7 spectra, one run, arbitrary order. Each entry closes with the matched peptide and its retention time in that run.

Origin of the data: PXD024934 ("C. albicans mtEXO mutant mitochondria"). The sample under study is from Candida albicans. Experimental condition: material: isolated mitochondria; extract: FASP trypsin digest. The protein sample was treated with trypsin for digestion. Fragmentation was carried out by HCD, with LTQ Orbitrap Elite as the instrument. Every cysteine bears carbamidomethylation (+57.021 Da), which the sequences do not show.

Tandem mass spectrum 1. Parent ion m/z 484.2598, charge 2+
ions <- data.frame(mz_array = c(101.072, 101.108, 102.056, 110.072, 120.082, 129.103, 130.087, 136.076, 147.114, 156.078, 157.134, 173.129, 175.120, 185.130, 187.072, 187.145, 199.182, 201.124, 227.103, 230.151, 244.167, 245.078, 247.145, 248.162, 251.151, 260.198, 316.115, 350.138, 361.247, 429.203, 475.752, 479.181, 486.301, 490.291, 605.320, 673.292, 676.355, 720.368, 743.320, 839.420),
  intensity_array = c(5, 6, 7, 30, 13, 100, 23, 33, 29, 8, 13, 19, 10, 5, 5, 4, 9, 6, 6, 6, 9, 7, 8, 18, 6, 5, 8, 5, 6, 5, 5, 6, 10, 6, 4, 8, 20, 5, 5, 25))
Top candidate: KYADELTK
Assignment confidence: almost certain, 99%
Other possibilities: none
Interpreted peaks: y1 = 147.114 | y2 = 248.162 | y3 = 361.247 | y4 = 490.291 | y5 = 605.320 | y6 = 676.355 | y7 = 839.420 | b6 = 720.368 | y1-18 = 129.103 | y1-17 = 130.087 | y2-18 = 230.151 | a1 = 101.108 | parent-17(2+) = 475.752 | int(ADE) = 316.115 | int(YAD) = 350.138 | int(ADEL) = 429.203 | int(YADE) = 479.181 | imm E = 102.056 | imm Y = 136.076
Elution time: 25.2 minutes

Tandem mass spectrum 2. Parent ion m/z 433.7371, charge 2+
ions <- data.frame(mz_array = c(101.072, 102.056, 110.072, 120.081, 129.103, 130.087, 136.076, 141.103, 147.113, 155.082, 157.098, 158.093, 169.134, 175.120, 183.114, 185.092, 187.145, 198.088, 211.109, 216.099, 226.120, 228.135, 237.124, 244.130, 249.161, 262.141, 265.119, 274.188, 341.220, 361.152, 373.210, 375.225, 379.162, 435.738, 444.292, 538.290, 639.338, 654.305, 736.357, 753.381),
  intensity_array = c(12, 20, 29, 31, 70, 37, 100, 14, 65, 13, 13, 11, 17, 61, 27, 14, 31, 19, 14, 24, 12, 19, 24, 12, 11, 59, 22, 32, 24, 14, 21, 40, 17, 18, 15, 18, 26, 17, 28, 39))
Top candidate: INTYLDK
Assignment confidence: almost certain, 99%
Other possibilities: none
Interpreted peaks: y1 = 147.113 | y2 = 262.141 | y3 = 375.225 | y4 = 538.290 | y5 = 639.338 | y6 = 753.381 | b2 = 228.135 | y1-18 = 129.103 | y1-17 = 130.087 | y2-18 = 244.130 | y6-17 = 736.357 | b2-17 = 211.109 | int(NT-18) = 198.088 | int(NT) = 216.099 | int(TY-28) = 237.124 | int(TY) = 265.119 | int(NTY-18) = 361.152 | int(NTY) = 379.162 | imm Y = 136.076
Elution time: 37.0 minutes

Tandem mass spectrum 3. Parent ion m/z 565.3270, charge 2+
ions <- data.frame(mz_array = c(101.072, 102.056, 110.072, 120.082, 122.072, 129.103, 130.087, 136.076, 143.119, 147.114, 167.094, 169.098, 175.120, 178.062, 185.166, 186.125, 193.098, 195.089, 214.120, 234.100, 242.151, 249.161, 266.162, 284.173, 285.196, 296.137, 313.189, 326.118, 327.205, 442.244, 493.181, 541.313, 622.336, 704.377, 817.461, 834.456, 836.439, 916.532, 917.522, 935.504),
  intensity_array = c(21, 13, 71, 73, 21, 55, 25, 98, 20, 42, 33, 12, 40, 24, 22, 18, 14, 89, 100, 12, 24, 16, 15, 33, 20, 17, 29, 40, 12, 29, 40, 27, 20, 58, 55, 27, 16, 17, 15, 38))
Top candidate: GGVVLYVGTHK
Assignment confidence: almost certain, 99%
Other possibilities: none
Interpreted peaks: y1 = 147.114 | y2 = 284.173 | y4 = 442.244 | y5 = 541.313 | y6 = 704.377 | y7 = 817.461 | y8 = 916.532 | b3 = 214.120 | b4 = 313.189 | y1-18 = 129.103 | y1-17 = 130.087 | y2-18 = 266.162 | a3 = 186.125 | a4 = 285.196 | int(GTH) = 296.137 | imm H = 110.072 | imm Y = 136.076
Elution time: 45.5 minutes

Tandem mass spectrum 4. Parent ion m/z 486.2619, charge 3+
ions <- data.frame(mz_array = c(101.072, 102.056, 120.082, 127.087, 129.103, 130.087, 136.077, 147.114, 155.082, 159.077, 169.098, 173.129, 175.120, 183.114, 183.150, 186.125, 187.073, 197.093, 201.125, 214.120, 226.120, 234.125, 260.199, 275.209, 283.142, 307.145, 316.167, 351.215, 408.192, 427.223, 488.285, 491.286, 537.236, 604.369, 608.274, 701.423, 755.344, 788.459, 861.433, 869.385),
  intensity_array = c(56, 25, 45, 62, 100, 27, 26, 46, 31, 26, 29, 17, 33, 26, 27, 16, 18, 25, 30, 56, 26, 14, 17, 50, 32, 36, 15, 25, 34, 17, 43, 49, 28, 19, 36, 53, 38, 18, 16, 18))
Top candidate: GPQVTGESPITDKK
Assignment confidence: almost certain, 99%
Other possibilities: none
Interpreted peaks: y1 = 147.114 | y2 = 275.209 | y4 = 491.286 | y5 = 604.369 | y6 = 701.423 | y6(2+) = 351.215 | y7 = 788.459 | b2 = 155.082 | b3 = 283.142 | y1-18 = 129.103 | y1-17 = 130.087 | a2 = 127.087 | int(ESPI) = 427.223 | imm Q = 101.072 | imm E = 102.056
Likely interfering peptide: VNFAETCK/2 at m/z 484.73, with b2 = 214.120 | y2 = 307.145 | y3 = 408.192 | y4 = 537.236 | y5 = 608.274 | y6 = 755.344 | y7 = 869.385
Elution time: 31.5 minutes

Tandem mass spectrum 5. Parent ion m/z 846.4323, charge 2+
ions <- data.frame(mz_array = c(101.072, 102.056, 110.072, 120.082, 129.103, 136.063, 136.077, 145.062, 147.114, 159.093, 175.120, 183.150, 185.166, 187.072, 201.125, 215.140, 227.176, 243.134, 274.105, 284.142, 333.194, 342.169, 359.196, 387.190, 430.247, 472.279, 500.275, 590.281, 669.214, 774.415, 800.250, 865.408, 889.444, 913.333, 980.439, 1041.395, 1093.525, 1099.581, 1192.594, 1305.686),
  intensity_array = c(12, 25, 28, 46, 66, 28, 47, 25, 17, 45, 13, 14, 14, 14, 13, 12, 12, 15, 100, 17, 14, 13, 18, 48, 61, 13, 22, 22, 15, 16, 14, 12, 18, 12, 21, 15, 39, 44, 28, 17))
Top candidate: SGEILVLDQFCPWK
Assignment confidence: almost certain, 99%
Other possibilities: none
Interpreted peaks: y1 = 147.114 | y2 = 333.194 | y3 = 430.247 | y4 = 590.281 | y6 = 865.408 | y7 = 980.439 | y8 = 1093.525 | y9 = 1192.594 | y10 = 1305.686 | b2 = 145.062 | b3 = 274.105 | b4 = 387.190 | b5 = 500.275 | y1-18 = 129.103 | a4 = 359.196 | a5 = 472.279 | int(GE) = 187.072 | int(EI-28) = 215.140 | int(IL) = 227.176 | int(EI) = 243.134 | int(PW) = 284.142 | imm Q = 101.072 | imm E = 102.056 | imm F = 120.082 | imm W = 159.093
Elution time: 143.0 minutes

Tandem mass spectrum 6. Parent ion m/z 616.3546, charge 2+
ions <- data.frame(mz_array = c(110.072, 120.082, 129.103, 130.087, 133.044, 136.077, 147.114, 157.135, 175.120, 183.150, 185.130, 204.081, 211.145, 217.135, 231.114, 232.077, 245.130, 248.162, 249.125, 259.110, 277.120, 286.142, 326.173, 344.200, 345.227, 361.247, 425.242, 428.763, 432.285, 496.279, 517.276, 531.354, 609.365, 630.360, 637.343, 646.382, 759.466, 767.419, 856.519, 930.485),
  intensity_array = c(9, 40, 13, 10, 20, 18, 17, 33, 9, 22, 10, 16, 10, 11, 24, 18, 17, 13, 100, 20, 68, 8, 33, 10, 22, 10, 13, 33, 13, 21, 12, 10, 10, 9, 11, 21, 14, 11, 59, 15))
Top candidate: EFVPLDVALTK
Assignment confidence: almost certain, 99%
Other possibilities: none
Interpreted peaks: y1 = 147.114 | y2 = 248.162 | y3 = 361.247 | y4 = 432.285 | y5 = 531.354 | y6 = 646.382 | y7 = 759.466 | y8 = 856.519 | y8(2+) = 428.763 | b2 = 277.120 | y1-18 = 129.103 | y1-17 = 130.087 | b2-18 = 259.110 | a2 = 249.125 | int(AL-28) = 157.135 | int(PL-28) = 183.150 | int(AL) = 185.130 | int(PL) = 211.145 | int(DVA) = 286.142 | int(PLD) = 326.173 | int(FVP) = 344.200 | int(VPLD) = 425.242 | int(PLDVA) = 496.279 | int(PLDVAL) = 609.365 | imm F = 120.082
Elution time: 111.8 minutes

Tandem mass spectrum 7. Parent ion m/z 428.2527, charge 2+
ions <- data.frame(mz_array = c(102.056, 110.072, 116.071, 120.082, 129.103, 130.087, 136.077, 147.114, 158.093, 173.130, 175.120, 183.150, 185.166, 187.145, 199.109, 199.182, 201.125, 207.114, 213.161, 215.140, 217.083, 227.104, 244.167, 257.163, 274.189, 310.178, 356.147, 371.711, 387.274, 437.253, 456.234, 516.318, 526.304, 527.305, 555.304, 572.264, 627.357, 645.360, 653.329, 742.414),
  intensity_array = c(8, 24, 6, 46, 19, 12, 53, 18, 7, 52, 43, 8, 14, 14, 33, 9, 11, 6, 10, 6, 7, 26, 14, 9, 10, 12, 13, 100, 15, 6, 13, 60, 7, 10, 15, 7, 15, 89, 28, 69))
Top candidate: IPEEIVR
Assignment confidence: almost certain, 99%
Other possibilities: none
Interpreted peaks: y1 = 175.120 | y2 = 274.189 | y3 = 387.274 | y4 = 516.318 | y5 = 645.360 | y6 = 742.414 | y6(2+) = 371.711 | y1-17 = 158.093 | y2-17 = 257.163 | a2 = 183.150 | int(IV-28) = 185.166 | int(PE-28) = 199.109 | int(IV) = 213.161 | int(PE) = 227.104 | int(PEE) = 356.147 | imm E = 102.056
Elution time: 44.8 minutes